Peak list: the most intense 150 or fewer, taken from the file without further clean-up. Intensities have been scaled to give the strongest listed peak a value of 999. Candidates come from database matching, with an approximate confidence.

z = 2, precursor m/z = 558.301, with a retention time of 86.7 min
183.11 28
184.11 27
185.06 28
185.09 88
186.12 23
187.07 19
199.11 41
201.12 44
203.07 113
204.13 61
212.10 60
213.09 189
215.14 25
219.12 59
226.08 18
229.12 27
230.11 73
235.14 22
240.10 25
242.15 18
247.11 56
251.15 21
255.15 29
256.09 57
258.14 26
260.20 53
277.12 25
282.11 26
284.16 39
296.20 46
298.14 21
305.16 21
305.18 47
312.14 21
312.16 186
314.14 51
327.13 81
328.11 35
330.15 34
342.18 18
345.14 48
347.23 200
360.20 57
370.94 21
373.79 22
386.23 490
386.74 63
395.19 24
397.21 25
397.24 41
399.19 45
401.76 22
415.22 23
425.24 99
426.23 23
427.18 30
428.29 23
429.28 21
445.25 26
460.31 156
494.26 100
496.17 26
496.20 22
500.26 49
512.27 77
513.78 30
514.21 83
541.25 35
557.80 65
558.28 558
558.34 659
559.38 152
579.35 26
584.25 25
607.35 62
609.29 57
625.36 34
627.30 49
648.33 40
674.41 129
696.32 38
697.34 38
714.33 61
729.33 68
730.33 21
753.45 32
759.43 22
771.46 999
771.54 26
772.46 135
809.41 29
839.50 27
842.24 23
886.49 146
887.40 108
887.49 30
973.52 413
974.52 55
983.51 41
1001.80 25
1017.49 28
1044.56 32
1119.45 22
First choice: AASDPDVLSIK (confidence 99%)
Mods: none
Protein match: Polyphosphate kinase 1 (ppk1, P58991)
Residues: 362-372
Species: Chlorobaculum tepidum
Observed mass: 1114.587 Da
Stretches of unproven order: D6-V7, I10-K11
Assigned peaks:
m/z 183.11: int. LS-H2O
m/z 185.06: int. SD-H2O
m/z 185.09: int. DP-CO
m/z 201.12: int. LS
m/z 203.07: int. SD
m/z 212.10: b3-H2O
m/z 213.09: int. DP
m/z 230.11: b3
m/z 260.20: y2
m/z 312.16: int. PDV
m/z 327.13: b4-H2O
m/z 328.11: int. DPD
m/z 345.14: b4
m/z 347.23: y3
m/z 386.23: y7(2+)
m/z 386.74: y7(2+)+i
m/z 415.22: int. DVLS
m/z 425.24: int. PDVL
m/z 427.18: int. DPDV
m/z 460.31: y4
m/z 512.27: int. PDVLS
m/z 513.78: y10-H2O(2+)
m/z 625.36: int. PDVLSI
m/z 674.41: y6
m/z 753.45: y7-H2O
m/z 771.46: y7
m/z 772.46: y7+i
m/z 886.49: y8
m/z 887.49: y8+i
m/z 973.52: y9
m/z 974.52: y9+i
m/z 1044.56: y10

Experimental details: The sample was obtained from Chlorobaculum tepidum TLS. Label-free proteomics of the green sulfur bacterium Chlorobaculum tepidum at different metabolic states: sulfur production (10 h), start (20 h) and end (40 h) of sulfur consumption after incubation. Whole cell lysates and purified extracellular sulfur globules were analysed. The digestion used trypsin. Ions fragmented via HCD.